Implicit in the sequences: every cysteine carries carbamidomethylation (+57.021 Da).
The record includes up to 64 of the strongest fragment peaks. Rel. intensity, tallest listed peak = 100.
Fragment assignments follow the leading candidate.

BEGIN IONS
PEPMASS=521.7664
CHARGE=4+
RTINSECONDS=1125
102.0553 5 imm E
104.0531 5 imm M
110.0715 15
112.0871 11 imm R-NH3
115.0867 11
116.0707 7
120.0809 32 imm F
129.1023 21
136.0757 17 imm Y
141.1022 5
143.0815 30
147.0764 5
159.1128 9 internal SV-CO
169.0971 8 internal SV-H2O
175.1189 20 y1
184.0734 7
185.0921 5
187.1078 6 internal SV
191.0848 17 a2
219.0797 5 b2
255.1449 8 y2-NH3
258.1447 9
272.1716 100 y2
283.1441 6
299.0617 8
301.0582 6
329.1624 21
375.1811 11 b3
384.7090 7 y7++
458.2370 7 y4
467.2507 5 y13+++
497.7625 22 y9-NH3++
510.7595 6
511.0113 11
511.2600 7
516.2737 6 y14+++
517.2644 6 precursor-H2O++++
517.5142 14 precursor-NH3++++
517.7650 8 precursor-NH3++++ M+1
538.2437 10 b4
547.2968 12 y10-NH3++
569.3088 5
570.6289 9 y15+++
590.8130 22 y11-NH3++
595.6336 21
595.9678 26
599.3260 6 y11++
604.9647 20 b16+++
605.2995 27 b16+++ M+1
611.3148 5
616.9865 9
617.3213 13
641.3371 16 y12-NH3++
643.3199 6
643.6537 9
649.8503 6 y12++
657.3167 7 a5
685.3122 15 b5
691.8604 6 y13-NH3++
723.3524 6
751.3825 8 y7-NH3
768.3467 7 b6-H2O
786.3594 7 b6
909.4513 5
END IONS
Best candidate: SMRYFTTSVSRPGRGEPR
Confidence in the match: 99%
Mods: none
Error: -0.8 ppm
Matched intensity: 64%
Bond coverage: 10 of 17
Neutral mass: 2083.036 Da

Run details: Species sampled: Homo sapiens. Recorded for this sample: strain: EBV-transformed B-lymphoblastoid cell line; material: cells; medium: RPMI with 10% fetal calf serum; extract: HLA-DQ bound peptides, anti-DQ affinity purification and acid elution; method: nano-LC C18, Q Exactive data-dependent acquisition, positive mode. How were the ions fragmented? By HCD.